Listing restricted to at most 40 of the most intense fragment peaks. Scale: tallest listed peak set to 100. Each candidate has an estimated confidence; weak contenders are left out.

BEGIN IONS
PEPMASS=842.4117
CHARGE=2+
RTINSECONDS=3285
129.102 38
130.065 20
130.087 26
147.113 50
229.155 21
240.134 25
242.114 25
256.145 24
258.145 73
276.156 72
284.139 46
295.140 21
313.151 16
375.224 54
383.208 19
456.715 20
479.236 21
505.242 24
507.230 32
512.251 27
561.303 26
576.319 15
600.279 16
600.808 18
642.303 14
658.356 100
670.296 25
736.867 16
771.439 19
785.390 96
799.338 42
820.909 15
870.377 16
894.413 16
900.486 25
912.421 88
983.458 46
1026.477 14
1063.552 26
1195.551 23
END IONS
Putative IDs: {"(carb)-APGSAGHYELPWVEK": "99%"}
Mass error: +2.1 ppm
Protein match: Replication factor C subunit 2 (RFC2, P35250)
Location: 27-41
Precursor neutral mass: 1682.809 Da
Order taken from the database: G3-G6
Peak annotations: 129.10 (y1-H2O) | 130.09 (y1-NH3) | 147.11 (y1) | 242.11 (int(PGS)) | 256.15 (int(PW-CO)) | 258.15 (y2-H2O) | 276.16 (y2) | 284.14 (int(PW)) | 313.15 (int(PGSA)) | 375.22 (y3) | 383.21 (int(PWV)) | 507.23 (int(PGSAGH)) | 512.25 (int(PWVE)) | 561.30 (y4) | 600.81 (y9²⁺) | 658.36 (y5) | 736.87 (y13²⁺) | 771.44 (y6) | 785.39 (y14²⁺) | 900.49 (y7) | 1026.48 (b10) | 1063.55 (y8)

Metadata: Species: Homo sapiens. Experimental condition: clinical group: histologically normal; time: adult; material: monocytes; extract: basic reversed-phase peptide fractionation; method: basic reversed-phase fractionation, LTQ Orbitrap Elite; fraction: 10. Cleavage enzyme: trypsin. Spectra were acquired by HCD fragmentation.